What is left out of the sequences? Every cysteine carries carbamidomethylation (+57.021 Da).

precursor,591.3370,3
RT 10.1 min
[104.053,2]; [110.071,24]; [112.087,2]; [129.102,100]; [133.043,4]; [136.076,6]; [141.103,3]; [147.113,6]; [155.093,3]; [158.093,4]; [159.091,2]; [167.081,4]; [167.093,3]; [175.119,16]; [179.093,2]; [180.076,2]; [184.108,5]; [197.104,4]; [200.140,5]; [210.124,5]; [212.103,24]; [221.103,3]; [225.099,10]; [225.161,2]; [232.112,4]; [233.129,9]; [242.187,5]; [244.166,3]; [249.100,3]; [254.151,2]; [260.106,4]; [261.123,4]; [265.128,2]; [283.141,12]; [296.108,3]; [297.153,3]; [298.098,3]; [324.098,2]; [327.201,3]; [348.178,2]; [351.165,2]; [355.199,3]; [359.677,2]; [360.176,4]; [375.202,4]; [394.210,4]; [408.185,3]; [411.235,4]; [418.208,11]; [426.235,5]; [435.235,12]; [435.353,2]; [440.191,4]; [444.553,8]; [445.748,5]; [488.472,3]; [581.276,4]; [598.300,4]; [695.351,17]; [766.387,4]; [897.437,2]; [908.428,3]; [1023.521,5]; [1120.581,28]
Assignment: LKPNAKPSGLAPYPYR (confidence 0.98)
Elemental formula: C83H130N22O21 | Monoisotopic mass: 1770.9781 Da | Explained intensity: 33% | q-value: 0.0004
Ions assigned:
  112.087 immonium R-NH3
  136.076 immonium Y
  158.093 y1-NH3
  175.119 y1
  225.161 b2-NH3
  242.187 b2
  254.151 b5-NH3++
  283.141 internal PNA
  348.178 y5++
  355.199 internal PSGL
  411.235 internal KPNA
  418.208 y3-NH3
  426.235 internal PSGLA
  435.235 y3
  581.276 y4-NH3
  598.300 y4
  695.351 y5
  766.387 y6
  1023.521 y9
  1120.581 y10

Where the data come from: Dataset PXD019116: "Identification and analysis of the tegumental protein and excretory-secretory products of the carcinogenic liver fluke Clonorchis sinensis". The study covers Rattus norvegicus and Clonorchis sinensis. Digestion protease: trypsin. For these measurements the instrument was LTQ Orbitrap Elite.